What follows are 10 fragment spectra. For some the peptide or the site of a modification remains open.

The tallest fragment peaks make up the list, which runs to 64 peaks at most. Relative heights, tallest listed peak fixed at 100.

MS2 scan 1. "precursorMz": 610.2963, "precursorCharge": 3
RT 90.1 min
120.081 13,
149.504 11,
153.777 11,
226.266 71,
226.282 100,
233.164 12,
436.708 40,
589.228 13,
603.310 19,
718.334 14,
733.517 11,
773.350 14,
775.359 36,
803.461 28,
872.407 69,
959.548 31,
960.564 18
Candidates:
* AC[Carbamidomethyl]DEILALAPGDEDALR (0.90)
Peak identities: {"y8 2+": 436.708, "b5": 589.228, "y5": 603.310, "y6": 718.334, "b7": 773.350, "y7": 775.359, "y8": 872.407}

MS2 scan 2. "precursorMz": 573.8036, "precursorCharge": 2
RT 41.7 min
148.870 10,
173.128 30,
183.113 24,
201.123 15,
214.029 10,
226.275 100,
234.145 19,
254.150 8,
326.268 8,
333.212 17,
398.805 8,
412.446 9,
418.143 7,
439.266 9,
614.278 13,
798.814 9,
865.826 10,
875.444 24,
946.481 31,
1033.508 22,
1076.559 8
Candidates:
* LSAGDQELVSK (0.99)
Peak identities: {"a2": 173.128, "b2-H2O": 183.113, "b2": 201.123, "y2": 234.145, "b3-H2O": 254.150, "y3": 333.212, "y8": 875.444, "y9": 946.481, "y10": 1033.508}

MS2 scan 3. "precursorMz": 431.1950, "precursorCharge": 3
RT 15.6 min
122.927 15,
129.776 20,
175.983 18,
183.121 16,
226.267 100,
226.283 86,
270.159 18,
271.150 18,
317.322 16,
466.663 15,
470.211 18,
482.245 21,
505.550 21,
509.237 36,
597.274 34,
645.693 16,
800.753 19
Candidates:
* NRGPGDGESM[Oxidation]QK (0.90)
Peak identities: {"b2": 271.150, "b5": 482.245, "y4": 509.237, "b6": 597.274}

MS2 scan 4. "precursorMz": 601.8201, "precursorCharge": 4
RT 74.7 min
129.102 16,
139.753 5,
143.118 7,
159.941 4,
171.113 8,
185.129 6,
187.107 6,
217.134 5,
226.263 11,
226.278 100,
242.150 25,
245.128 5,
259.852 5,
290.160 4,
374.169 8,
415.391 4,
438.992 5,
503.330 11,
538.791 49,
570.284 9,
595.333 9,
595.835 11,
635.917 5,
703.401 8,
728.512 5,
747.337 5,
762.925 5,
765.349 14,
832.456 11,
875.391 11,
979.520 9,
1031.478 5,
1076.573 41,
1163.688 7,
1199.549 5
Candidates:
* LKESC[Carbamidomethyl]EQVGIALPFEEASLKR (0.90)
Peak identities: {"int GIA": 242.150, "b6 2+": 374.169, "y4": 503.330, "y9 2+": 538.791, "y10 2+": 595.333, "y10 2+ iso1": 595.835, "y6": 703.401, "b6": 747.337, "y7": 832.456, "b7": 875.391, "y8": 979.520, "b9": 1031.478, "y9": 1076.573}

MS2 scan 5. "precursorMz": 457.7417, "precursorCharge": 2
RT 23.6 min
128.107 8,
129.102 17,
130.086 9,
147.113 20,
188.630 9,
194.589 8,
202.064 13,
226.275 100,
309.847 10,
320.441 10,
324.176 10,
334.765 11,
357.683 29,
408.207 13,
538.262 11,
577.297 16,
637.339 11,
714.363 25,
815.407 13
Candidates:
* VTHDALMK (0.99)
Peak identities: {"y1-H2O": 129.102, "y1-NH3": 130.086, "y1": 147.113, "y6 2+": 357.683, "y7 2+": 408.207, "y5": 577.297, "y6": 714.363, "y7": 815.407}

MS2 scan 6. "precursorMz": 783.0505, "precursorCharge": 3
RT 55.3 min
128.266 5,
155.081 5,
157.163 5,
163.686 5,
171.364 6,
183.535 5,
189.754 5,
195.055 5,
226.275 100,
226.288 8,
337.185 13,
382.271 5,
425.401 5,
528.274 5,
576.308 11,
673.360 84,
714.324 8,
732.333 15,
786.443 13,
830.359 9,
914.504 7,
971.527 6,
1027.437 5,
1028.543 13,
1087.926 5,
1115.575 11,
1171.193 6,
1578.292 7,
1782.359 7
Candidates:
* AAGSGALGM[Oxidation]PGASSTSGGGALPAASATR (0.90)
Peak identities: {"int PG": 155.081, "y7 2+": 337.185, "b7": 528.274, "y6": 576.308, "y7": 673.360, "b9-H2O": 714.324, "b9": 732.333, "y8": 786.443, "y10": 914.504, "y11": 971.527, "y12": 1028.543, "y13": 1115.575}

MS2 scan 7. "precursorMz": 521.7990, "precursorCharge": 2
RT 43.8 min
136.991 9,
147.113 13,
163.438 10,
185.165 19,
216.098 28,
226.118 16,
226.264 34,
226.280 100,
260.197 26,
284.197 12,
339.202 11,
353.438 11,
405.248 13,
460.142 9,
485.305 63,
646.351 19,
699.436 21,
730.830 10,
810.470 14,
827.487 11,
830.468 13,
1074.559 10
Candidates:
* SQQTLPQLK (0.99)
Peak identities: {"y1": 147.113, "b2": 216.098, "int PQ": 226.118, "y2": 260.197, "int LPQ": 339.202, "y7-H2O 2+": 405.248, "y4": 485.305, "y6": 699.436, "y7-NH3": 810.470, "y7": 827.487}

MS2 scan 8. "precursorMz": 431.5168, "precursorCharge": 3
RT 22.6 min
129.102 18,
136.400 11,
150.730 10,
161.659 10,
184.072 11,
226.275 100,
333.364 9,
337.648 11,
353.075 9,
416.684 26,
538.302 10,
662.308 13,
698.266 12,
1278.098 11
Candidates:
* NNMTSAHMDGSK (0.60)
Peak identities: {"y1-H2O": 129.102, "y6 2+": 337.648, "y8 2+": 416.684}

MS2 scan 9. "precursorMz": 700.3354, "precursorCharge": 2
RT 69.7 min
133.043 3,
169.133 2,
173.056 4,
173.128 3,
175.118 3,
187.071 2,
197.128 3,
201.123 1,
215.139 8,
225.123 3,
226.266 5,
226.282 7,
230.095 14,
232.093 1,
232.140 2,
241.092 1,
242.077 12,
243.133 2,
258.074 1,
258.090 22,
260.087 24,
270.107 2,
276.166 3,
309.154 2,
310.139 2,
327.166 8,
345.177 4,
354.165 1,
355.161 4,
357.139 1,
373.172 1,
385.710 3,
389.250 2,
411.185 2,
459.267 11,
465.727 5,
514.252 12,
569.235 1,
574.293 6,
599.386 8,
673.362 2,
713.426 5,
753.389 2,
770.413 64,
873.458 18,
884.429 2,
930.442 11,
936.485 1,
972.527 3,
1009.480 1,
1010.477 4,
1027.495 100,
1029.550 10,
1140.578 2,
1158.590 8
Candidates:
* GDSLPC[Carbamidomethyl]PVDLNGR (0.99)
Peak identities: {"imm(C(cam))": 133.043, "int PV-CO": 169.133, "b2": 173.056, "int SL-CO": 173.128, "y1": 175.118, "int PV": 197.128, "int SL": 201.123, "int PC[Carbamidomethyl]-CO": 230.095, "a3": 232.093, "y2": 232.140, "b3-H2O": 242.077, "int PC[Carbamidomethyl]": 258.090, "b3": 260.087, "a4": 345.177, "b4-H2O": 355.161, "b4": 373.172, "y7 2+": 385.710, "y4": 459.267, "y8 2+": 465.727, "y9 2+": 514.252, "int PC[Carbamidomethyl]PVD": 569.235, "y5": 574.293, "y6": 673.362, "y7-NH3": 753.389, "y7": 770.413, "y8": 930.442, "y9-H2O": 1009.480, "y9-NH3": 1010.477, "y9": 1027.495, "y10": 1140.578}

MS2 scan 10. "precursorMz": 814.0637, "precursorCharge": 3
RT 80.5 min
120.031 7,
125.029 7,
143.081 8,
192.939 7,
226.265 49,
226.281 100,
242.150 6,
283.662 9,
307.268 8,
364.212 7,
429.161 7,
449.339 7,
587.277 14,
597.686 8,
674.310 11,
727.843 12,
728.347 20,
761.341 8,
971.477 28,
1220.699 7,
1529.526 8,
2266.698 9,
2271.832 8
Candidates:
* AAVEC[Carbamidomethyl]GVSIVPGTNNPLSSPDEAR (0.90)
Peak identities: {"b2": 143.081, "b3": 242.150, "int SPDE": 429.161, "y5": 587.277, "y6": 674.310, "y14 2+": 727.843, "y14 2+ iso1": 728.347, "y7": 761.341, "y9": 971.477}

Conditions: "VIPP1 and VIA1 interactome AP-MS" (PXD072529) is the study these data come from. The study covers Synechocystis sp. PCC 6803 and Chlamydomonas reinhardtii. Digestion was done with trypsin. Ions fragmented via HCD.